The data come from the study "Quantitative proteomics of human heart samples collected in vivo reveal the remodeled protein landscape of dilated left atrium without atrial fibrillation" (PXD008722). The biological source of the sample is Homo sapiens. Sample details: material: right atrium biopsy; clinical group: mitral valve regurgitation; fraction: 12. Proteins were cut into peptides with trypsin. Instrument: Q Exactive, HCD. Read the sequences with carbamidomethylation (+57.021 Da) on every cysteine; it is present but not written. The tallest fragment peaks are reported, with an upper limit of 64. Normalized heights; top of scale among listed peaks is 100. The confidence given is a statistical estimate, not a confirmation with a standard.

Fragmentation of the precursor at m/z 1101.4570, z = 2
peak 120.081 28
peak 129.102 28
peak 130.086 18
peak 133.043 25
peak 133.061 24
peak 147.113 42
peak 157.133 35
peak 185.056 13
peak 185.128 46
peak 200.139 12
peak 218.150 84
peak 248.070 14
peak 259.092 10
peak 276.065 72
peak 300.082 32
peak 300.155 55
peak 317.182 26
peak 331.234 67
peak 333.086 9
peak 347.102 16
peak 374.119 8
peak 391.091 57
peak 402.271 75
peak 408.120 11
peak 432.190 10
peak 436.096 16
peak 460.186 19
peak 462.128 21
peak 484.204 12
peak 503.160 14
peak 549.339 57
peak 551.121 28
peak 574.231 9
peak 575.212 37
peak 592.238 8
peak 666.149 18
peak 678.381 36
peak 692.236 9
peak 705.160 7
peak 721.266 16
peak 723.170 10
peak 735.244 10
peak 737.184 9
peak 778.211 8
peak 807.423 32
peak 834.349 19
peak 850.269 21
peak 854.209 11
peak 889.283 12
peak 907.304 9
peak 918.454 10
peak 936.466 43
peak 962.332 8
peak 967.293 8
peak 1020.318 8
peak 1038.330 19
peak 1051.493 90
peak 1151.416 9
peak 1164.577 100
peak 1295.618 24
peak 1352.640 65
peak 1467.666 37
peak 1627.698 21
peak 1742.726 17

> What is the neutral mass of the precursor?
2200.899 Da, which is the difference m/z − 1.00728 multiplied by 2.

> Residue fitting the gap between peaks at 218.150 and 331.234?
The peaks are 113.084 apart, matching leucine or isoleucine (L/I) with residue mass 113.084.

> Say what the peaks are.
y1 +K	147.113
y2 +A	218.150
y3 +L	331.234
y4 +A	402.271
y5 +F	549.339
y6 +E	678.381
y7 +E	807.423
y8 +E	936.466
y9 +D	1051.493
y10 +L	1164.577
y11 +M	1295.618
y12 +G	1352.640
y13 +D	1467.666
y14 +C	1627.698
y15 +D	1742.726
b2 +LA	185.128
b3 +D	300.155
b4 +C	460.186
b5 +D	575.212
b6 +C	735.244
b7 +D	850.269
b9 +GM	1038.330
b10 +L	1151.416
y1-H2O	129.102
y1-NH3	130.086
y2-H2O	200.139
y8-H2O	918.454
b8-H2O	889.283
b9-H2O	1020.318
a2	157.133
a4	432.190
internal-DC-CO	248.070
internal-EE	259.092
internal-DC	276.065
internal-CDG	333.086
internal-ADC	347.102
internal-DEE	374.119
internal-DCD	391.091
internal-CDC	436.096
internal-ADCD	462.128
internal-DEEE	503.160
internal-DCDC	551.121
Imm-F	120.081
Imm-C(cam)	133.043

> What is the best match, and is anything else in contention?
LADCDCDGMLDEEEFALAK [0.99]

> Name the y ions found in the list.
y1, y2, y3, y4, y5, y6, y7, y8, y9, y10, y11, y12, y13, y14 and y15.

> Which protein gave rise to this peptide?
EH domain-containing protein 4 (EHD4, Q9H223), residues 490 to 508.

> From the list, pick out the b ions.
b2, b3, b4, b5, b6, b7, b9 and b10.

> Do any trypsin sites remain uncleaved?
None were missed.